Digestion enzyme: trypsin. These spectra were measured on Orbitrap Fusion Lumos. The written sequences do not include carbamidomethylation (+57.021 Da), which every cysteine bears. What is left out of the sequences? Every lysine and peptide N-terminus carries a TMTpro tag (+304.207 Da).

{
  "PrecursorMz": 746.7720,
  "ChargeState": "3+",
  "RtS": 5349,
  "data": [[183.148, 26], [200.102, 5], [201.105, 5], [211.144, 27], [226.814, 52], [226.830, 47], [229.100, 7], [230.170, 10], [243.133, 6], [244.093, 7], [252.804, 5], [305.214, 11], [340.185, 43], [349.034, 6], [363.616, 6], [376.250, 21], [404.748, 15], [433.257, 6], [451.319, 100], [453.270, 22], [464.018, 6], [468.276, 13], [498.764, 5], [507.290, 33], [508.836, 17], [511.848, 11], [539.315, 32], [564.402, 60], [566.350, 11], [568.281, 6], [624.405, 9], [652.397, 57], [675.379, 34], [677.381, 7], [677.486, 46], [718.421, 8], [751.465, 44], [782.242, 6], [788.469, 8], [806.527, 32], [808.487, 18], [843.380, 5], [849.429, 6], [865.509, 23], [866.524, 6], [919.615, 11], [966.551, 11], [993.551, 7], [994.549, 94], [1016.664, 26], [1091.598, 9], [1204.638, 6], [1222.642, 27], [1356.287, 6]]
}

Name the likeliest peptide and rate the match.
YAIVGGEPMPLELIK (almost certain, 99%)

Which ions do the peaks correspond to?
- y1, 451.319
- y2, 564.402
- y3, 677.486
- y4, 806.527
- y5, 919.615
- y6, 1016.664
- y6²⁺, 508.836
- b1, 468.276
- b2, 539.315
- b3, 652.397
- b4, 751.465
- b5, 808.487
- b6, 865.509
- b7, 994.549
- b8, 1091.598
- b9, 1222.642
- b9-H2O, 1204.638
- a3, 624.405
- a7, 966.551
- int(PL-CO), 183.148
- int(PM-CO), 201.105
- int(PL), 211.144
- int(PM), 229.100
- int(LE), 243.133
- int(GGE), 244.093
- int(PLE), 340.185
- int(PLEL), 453.270
- int(PLELI), 566.350
- int(PMPLE), 568.281
- whole tag, 305.214

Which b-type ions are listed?
b1, b2, b3, b4, b5, b6, b7, b8 and b9.

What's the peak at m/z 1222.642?
You are looking at b9 at m/z 1222.642, which corresponds to the first 9 residues (YAIVGGEPM), charge 1+.